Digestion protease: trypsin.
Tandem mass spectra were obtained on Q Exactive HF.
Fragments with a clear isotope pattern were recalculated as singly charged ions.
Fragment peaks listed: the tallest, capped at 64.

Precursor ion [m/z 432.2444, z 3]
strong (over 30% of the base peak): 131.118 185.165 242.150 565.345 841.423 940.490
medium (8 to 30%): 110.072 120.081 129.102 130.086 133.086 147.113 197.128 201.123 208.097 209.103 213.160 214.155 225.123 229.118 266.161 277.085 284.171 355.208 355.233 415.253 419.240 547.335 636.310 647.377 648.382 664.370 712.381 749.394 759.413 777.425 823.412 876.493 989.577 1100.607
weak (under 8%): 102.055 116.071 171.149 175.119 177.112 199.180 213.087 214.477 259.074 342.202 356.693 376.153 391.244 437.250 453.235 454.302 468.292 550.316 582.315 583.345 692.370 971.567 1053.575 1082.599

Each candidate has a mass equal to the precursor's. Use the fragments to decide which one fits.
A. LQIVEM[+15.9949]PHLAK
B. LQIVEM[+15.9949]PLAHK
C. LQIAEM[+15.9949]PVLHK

B, peptide LQIVEM[+15.9949]PLAHK.

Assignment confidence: high
Assigned peaks: 102.055: immonium E, 110.072: immonium H, 129.102: y1-H2O, 130.086: y1-NH3, 147.113: y1, 185.165: internal IV-CO, 201.123: internal VE-CO, 209.103: internal AH, 213.160: internal IV, 214.155: a2, 225.123: b2-NH3, 229.118: internal VE, 242.150: b2, 259.074: internal EM[+15.9949]-H2O, 266.161: y2-H2O, 277.085: internal EM[+15.9949], 284.171: y2, 342.202: internal IVE, 355.208: y3, 355.233: b3, 356.693: y6++, 376.153: internal VEM[+15.9949], 419.240: internal PLAH, 454.302: b4, 468.292: y4, 565.345: y5, 582.315: y10-H2O++, 583.345: b5, 648.382: y6-CH4SO, 712.381: y6, 777.425: y7-CH4SO, 823.412: y7-H2O, 841.423: y7, 876.493: y8-CH4SO, 940.490: y8, 989.577: y9-CH4SO, 1053.575: y9